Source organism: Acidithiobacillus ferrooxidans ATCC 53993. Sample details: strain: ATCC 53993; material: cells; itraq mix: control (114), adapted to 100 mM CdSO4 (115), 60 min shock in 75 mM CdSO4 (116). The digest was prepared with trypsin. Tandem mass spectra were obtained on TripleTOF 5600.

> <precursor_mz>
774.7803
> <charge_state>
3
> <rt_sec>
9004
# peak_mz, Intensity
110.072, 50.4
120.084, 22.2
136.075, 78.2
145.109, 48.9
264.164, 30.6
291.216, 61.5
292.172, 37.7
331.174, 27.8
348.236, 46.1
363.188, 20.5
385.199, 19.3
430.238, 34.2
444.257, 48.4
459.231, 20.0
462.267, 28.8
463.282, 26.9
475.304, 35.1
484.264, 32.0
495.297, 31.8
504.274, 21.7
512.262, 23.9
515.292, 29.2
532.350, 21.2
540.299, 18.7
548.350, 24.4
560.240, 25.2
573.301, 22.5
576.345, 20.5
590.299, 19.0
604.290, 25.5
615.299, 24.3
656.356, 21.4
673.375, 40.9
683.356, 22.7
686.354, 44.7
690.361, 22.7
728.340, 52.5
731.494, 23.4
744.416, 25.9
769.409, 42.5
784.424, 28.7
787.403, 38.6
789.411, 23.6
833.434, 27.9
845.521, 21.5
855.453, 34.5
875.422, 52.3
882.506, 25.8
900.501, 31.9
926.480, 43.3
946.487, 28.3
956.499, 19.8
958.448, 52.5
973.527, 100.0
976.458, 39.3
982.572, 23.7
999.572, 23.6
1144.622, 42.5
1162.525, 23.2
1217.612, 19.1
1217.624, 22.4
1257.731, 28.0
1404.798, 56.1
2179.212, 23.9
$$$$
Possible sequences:
- [+144.1021]-LADAGNTIVVIEHNLDVIK[+144.1021]	secure, 99%
Molecular formula: C98[13C]6H176N26[15N]2O31; Mass error: -0.3 ppm; Explained intensity: 22%; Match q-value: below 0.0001; Protein: UvrABC system protein A (uvrA, A0A2W1KES0); Location: 870-888; Protein's organism: Acidithiobacillus ferrooxidans; Order taken from the database: L1-D3, G5-N6, V10-E12, N14-I18
Assigned peaks:
mz,ion
110.072,imm. H
145.109,cleaved tag
291.216,y(1)
444.257,b(3)
515.292,b(4)
686.354,b(6)
769.409,b(7)-H2O
787.403,b(7)
845.521,y(6)
900.501,b(8)
982.572,y(7)
999.572,b(9)